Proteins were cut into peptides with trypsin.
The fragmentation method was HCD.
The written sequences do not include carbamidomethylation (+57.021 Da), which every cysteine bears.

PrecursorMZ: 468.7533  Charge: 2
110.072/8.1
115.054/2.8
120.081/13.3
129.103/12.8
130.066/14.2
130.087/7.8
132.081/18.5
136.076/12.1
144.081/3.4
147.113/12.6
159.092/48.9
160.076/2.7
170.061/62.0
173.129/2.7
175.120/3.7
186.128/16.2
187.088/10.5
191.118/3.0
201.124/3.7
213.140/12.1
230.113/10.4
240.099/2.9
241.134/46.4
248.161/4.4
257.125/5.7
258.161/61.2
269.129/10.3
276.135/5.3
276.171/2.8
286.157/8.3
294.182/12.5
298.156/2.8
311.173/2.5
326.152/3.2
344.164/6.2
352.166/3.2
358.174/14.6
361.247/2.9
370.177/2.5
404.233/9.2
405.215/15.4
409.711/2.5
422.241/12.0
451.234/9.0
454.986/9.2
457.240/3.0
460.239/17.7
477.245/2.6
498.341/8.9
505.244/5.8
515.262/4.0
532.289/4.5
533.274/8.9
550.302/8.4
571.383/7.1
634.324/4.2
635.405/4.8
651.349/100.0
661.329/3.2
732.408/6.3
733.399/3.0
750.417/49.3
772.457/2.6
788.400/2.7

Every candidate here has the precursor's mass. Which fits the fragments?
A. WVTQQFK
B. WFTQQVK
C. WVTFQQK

Selected: A, WVTQQFK.

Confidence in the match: almost certain, 99%
Labelled peaks: 120.081 imm. F; 129.103 y1-18; 130.087 y1-17; 147.113 y1; 159.092 imm. W; 173.129 internal-VT-28; 201.124 internal-VT; 230.113 internal-TQ; 257.125 internal-QQ; 258.161 a2; 276.135 internal-QF; 276.171 y2-18; 286.157 b2; 294.182 y2; 358.174 internal-TQQ; 404.233 y3-18; 405.215 y3-17; 422.241 y3; 457.240 internal-VTQQ; 460.239 precursor-17^2+; 505.244 internal-TQQF; 515.262 b4; 532.289 y4-18; 533.274 y4-17; 550.302 y4; 634.324 y5-17; 651.349 y5; 732.408 y6-18; 750.417 y6